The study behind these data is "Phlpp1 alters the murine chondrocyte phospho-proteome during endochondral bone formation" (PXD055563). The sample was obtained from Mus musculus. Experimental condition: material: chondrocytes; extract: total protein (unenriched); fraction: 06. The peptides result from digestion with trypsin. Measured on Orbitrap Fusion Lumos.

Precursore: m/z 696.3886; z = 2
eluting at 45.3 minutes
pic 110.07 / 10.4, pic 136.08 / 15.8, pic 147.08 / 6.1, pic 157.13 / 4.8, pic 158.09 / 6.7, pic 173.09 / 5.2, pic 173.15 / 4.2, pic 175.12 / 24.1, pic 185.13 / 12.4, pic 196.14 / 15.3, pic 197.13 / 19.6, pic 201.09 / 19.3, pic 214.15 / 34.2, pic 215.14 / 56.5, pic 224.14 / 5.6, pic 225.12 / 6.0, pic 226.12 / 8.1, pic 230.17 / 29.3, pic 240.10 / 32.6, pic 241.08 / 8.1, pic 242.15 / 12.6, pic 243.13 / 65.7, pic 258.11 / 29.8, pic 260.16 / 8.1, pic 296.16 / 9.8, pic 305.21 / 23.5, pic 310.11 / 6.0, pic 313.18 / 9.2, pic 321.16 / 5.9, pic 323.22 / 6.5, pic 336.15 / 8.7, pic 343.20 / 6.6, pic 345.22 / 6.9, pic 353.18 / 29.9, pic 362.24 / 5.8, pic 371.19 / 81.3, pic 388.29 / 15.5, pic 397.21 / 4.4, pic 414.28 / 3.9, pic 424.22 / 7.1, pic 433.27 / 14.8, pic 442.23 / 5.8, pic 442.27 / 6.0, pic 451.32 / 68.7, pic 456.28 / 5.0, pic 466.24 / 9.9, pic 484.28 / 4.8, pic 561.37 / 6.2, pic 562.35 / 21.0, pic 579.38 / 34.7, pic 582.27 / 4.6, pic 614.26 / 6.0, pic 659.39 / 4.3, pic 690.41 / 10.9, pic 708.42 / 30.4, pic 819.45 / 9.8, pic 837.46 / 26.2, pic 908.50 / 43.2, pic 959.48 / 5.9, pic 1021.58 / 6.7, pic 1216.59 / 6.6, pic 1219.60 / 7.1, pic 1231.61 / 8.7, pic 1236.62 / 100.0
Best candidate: LEQIAEEQK(tmtpro)
Match confidence: firm
PTMs: a TMTpro tag on K9
Chemical formula: C54[13C]7H103N13[15N]2O21
Monoisotopic mass: 1390.7628 Da
Precursor error: -0.1 ppm
Share of listed intensity explained: 63%
Source protein: RNA-binding protein Raly (Raly, Q64012)
Location: 208-216
Taxon: Mus musculus
Neutral mass: 1390.763 Da
Matched peaks:
ion	m/z
y1	451.32
y2	579.38
y3	708.42
y4	837.46
y5	908.50
y6	1021.58
b2	243.13
b3	371.19
b4	484.28
y2-H2O	561.37
y2-NH3	562.35
y3-H2O	690.41
y4-H2O	819.45
b2-H2O	225.12
b3-H2O	353.18
a2	215.14
a3	343.20
a4	456.28
internal IA-CO	157.13
internal AE-CO	173.09
internal IA	185.13
internal AE	201.09
internal QI-CO	214.15
internal EQ-H2O	240.10
internal QI	242.15
internal EQ	258.11
internal QIA	313.18
internal EQIA	442.23
whole tag	305.21